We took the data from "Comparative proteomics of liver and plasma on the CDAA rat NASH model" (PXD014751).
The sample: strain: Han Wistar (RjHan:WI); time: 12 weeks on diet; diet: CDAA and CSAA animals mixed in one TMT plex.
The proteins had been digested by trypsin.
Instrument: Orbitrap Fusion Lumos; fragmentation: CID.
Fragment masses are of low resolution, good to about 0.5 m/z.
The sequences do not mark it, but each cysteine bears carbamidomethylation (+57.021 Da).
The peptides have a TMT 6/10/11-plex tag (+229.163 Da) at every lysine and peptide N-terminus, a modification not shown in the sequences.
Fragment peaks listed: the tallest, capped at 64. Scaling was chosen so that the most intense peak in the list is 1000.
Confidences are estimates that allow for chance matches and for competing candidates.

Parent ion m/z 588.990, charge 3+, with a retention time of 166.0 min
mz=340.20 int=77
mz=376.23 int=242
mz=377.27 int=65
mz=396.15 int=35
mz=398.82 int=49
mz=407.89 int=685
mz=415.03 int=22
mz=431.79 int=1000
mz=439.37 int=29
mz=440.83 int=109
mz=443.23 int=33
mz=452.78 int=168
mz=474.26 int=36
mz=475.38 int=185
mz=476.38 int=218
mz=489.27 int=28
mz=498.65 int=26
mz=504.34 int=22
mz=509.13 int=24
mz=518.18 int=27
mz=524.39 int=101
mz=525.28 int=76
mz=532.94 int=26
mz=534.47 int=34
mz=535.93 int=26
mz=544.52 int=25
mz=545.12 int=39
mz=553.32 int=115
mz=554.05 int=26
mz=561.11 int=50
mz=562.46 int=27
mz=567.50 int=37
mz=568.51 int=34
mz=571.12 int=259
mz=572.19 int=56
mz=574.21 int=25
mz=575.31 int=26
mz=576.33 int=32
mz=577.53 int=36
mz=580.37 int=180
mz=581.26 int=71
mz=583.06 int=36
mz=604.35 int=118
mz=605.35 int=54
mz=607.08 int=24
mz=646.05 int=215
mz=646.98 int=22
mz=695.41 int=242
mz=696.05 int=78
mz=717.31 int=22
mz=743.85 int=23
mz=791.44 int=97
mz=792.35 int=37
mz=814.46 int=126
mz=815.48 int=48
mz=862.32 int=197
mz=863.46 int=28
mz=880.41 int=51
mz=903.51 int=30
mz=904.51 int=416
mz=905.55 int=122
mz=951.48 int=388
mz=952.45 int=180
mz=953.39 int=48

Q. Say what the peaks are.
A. b5-H2O++ 431.79 | y5++ 407.89 | b6 951.48 | y1 376.23 | b6++ 476.38 | b9++ 646.05 | b5-H2O 862.32 | y2 475.38 | b6 iso1 952.45 | y5 814.46 | y3 604.35 | b5++ 440.83 | y3 iso1 605.35 | b5 880.41 | y5 iso1 815.48 | b2-NH3 474.26 | y6++ 443.23 | b5-H2O iso1 863.46

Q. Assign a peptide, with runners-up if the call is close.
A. FNEEMAPIEVK, almost certain

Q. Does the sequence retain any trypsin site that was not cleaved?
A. Zero missed sites.

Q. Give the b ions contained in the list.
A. b5, b6 and b9.

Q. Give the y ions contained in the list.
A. y1, y2, y3, y5 and y6.

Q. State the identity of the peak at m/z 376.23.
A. Assignment for m/z 376.23: y1, i.e. the last residue (K), charge 1+.